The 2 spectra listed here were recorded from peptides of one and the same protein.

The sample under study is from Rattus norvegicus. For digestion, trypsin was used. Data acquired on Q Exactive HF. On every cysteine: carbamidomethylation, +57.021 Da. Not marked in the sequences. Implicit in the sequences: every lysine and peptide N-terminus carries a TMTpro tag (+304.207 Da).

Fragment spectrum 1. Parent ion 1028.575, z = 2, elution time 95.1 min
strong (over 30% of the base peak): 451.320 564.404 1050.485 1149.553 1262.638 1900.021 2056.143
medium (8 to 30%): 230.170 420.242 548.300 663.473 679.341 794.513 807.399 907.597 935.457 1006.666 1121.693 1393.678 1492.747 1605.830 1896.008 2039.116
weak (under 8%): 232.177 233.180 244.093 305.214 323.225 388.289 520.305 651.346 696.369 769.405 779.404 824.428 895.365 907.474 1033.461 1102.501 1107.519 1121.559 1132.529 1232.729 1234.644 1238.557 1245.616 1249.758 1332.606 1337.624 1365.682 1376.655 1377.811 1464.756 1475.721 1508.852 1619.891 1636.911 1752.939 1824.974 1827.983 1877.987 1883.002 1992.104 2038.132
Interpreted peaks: y1 +K at 451.320, y2 +L at 564.404, y3 +V at 663.473, y4 +M at 794.513, y5 +I at 907.597, y6 +V at 1006.666, y7 +D at 1121.693, y8 +Q at 1249.758, y9 +Q at 1377.811, y10 +M at 1508.852, y11 +Q at 1636.911, b1 +D at 420.242, b2 +Q at 548.300, b3 +M at 679.341, b4 +Q at 807.399, b5 +Q at 935.457, b6 +D at 1050.485, b7 +V at 1149.553, b8 +I at 1262.638, b9 +M at 1393.678, b10 +V at 1492.747, b11 +L at 1605.830, y8-NH3 at 1232.729, y11-NH3 at 1619.891, b6-NH3 at 1033.461, b7-NH3 at 1132.529, b8-NH3 at 1245.616, b9-NH3 at 1376.655, b10-NH3 at 1475.721, a2 at 520.305, a3 at 651.346, a4 at 779.404, a7 at 1121.559, a8 at 1234.644, a9 at 1365.682, a10 at 1464.756, precursor at 2056.143, int QD at 244.093, cleaved tag at 305.214
Ranking:
  DQMQQDVIMVLK [0.99]

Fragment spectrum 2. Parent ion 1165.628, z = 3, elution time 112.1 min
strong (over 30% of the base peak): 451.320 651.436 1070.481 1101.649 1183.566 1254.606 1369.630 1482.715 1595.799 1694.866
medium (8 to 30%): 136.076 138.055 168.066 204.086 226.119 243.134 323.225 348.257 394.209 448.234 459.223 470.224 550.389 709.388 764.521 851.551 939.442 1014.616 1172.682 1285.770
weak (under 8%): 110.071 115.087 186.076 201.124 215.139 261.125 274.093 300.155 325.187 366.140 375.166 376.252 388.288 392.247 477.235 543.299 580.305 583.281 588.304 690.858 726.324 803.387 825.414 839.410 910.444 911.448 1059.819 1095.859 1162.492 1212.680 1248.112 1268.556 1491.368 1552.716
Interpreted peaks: y1 +K at 451.320, y2 +V at 550.389, y3 +T at 651.436, y4 +I at 764.521, y5 +S at 851.551, y6 +Y at 1014.616, y7 +S at 1101.649, y8 +A at 1172.682, y9 +L at 1285.770, b4 at 709.388, b6 +DD at 939.442, b7 +M at 1070.481, b8 +I at 1183.566, b9 +A at 1254.606, b10 +D at 1369.630, b11 +L at 1482.715, b12 +L at 1595.799, b13 +V at 1694.866, a6 at 911.448, int SI at 201.124, int IT at 215.139, int IAD at 300.155, Imm-Y at 136.076
Ranking:
  M[Oxidation]SAVDDMIADLLVDMLGVLASYSITVK [0.98]

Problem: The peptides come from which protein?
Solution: Neurobeachin (Nbea, A0A8I6AP41).